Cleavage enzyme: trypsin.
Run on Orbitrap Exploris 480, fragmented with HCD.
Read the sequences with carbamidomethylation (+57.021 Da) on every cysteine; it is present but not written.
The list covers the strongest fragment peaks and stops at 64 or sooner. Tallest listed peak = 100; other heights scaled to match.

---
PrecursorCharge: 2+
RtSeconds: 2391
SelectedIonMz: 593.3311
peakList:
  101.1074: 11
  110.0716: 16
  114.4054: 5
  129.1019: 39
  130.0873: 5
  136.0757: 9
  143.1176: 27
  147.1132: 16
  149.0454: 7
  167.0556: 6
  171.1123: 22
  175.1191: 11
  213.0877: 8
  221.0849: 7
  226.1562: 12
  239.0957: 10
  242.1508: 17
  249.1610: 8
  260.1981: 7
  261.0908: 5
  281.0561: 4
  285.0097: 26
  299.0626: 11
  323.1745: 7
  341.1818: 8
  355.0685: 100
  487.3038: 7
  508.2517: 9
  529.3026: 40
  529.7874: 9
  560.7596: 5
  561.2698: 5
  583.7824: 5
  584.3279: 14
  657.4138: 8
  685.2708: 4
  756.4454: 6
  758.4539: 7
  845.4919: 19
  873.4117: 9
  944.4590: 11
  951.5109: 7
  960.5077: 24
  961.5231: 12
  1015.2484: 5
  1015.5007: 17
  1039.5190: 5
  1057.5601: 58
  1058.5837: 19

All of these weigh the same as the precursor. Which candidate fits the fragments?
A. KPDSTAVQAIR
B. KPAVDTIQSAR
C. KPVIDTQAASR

Best fit: A
b and y ions that find a matching peak: 9 for A, 4 for B and 4 for C.

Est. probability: 99%
Identified fragments: y1+ at 175.1191, y4+ at 487.3038, y6+ at 657.4138, y7+ at 758.4539, y8+ at 845.4919, y9+ at 960.5077, y10+ at 1057.5601, b2+ at 226.1562, b3+ at 341.1818, b3-H2O+ at 323.1745, a1+ at 101.1074, prec-H2O++ at 584.3279